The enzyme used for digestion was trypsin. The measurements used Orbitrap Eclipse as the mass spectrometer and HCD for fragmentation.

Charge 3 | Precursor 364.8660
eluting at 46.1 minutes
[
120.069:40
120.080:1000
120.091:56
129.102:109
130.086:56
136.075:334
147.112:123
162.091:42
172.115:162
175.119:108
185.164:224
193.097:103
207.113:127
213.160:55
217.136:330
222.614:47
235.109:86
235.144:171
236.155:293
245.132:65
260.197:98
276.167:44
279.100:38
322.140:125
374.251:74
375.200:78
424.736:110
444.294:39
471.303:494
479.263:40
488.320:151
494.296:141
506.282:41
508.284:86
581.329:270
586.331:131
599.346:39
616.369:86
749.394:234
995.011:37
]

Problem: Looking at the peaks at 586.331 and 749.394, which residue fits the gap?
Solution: The gap comes to 163.063. The residue that fits is tyrosine (Y), residue mass 163.063.

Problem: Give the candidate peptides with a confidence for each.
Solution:
  MLVYDPAKR (99%)

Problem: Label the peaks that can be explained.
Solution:
ion	m/z
y4	471.303
Imm-Y	136.075
a2	217.136
y4^2+	236.155
y6	749.394
y5	586.331
y7^2+	424.736
y1	175.119
y6^2+	375.200
y3	374.251
b2	245.132

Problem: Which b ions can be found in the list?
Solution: b2.

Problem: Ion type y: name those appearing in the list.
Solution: y1, y3, y4, y5, y6 and y7.

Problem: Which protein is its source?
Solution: Cell division control protein 2-like (Cdk1, G3HVL1), residues 267 to 275.